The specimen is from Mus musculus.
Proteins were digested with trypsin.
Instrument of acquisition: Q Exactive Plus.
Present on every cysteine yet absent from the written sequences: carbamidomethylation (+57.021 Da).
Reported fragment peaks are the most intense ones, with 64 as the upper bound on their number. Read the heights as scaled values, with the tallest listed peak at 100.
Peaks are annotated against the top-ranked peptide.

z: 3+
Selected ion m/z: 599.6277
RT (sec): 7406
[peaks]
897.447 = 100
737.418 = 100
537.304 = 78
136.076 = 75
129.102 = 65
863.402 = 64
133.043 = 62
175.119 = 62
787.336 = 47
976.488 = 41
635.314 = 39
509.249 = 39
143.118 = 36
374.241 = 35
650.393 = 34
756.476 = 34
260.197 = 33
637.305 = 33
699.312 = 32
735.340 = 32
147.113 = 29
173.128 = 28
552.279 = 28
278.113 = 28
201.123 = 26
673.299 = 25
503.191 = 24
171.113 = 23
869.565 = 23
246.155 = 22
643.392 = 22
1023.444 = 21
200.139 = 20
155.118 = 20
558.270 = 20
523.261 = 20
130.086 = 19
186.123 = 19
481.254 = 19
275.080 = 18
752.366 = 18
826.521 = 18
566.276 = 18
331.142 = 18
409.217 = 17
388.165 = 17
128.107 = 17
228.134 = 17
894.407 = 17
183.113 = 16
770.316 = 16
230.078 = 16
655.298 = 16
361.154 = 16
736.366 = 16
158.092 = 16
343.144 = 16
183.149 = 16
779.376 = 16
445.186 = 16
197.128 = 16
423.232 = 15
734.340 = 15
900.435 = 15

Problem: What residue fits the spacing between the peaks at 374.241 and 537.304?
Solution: The residue matching the gap of 163.063 is tyrosine (Y), residue mass 163.063.

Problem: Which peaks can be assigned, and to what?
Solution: 129.102 [y1-H2O], 130.086 [y1-NH3], 133.043 [immonium C(cam)], 136.076 [immonium Y], 143.118 [a2], 147.113 [y1], 171.113 [b2], 228.134 [int(GGL)], 260.197 [y2], 275.080 [int(CGG)], 331.142 [b3], 343.144 [int(ICS-H2O)], 361.154 [int(ICS)], 374.241 [y3], 388.165 [b4], 445.186 [b5], 503.191 [int(DNIC)], 537.304 [y4], 558.270 [b6], 650.393 [y5], 673.299 [b7], 737.418 [y6], 770.316 [b8-NH3], 787.336 [b8], 897.447 [y7], 900.435 [b9]

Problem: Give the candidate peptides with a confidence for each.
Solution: {"VACGGLDNICSIYNLK": "very strong, 99%"}

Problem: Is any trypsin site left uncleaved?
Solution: Zero.

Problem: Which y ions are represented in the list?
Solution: y1, y2, y3, y4, y5, y6 and y7.